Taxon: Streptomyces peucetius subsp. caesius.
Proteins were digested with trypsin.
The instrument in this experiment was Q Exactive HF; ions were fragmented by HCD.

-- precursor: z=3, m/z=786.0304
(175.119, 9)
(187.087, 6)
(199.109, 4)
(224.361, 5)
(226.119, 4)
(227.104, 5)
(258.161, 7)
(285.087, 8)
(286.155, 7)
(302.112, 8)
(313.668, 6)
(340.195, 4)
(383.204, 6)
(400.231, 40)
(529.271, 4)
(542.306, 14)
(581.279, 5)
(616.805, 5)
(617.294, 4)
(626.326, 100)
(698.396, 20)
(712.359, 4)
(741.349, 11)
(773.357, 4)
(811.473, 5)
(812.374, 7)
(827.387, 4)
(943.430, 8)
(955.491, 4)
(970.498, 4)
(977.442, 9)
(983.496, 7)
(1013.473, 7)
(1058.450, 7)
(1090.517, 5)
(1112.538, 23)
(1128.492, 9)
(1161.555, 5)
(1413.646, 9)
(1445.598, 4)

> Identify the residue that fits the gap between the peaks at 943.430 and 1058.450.
For a gap of 115.020, the match is aspartate (D), with residue mass 115.027.

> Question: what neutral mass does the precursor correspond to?
2355.069 Da, which is the difference m/z − 1.00728 multiplied by 3.

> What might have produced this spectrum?
VWDERSPLEWDMADPEPAGR [near certain]

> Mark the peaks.
175.12	y(1)
199.11	PE-CO internal
226.12	PAG internal
227.10	PE internal
258.16	a(2)
286.16	b(2)
302.11	WD internal
313.67	y(6)^2+
383.20	y(4)-NH3
400.23	y(4)
529.27	y(5)
626.33	y(6)
741.35	y(7)
773.36	b(6)
943.43	y(9)
983.50	b(8)
1058.45	y(10)
1112.54	b(9)
1413.65	b(11)

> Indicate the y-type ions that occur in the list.
y1, y4, y5, y6, y7, y9 and y10.

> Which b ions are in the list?
b2, b6, b8, b9 and b11.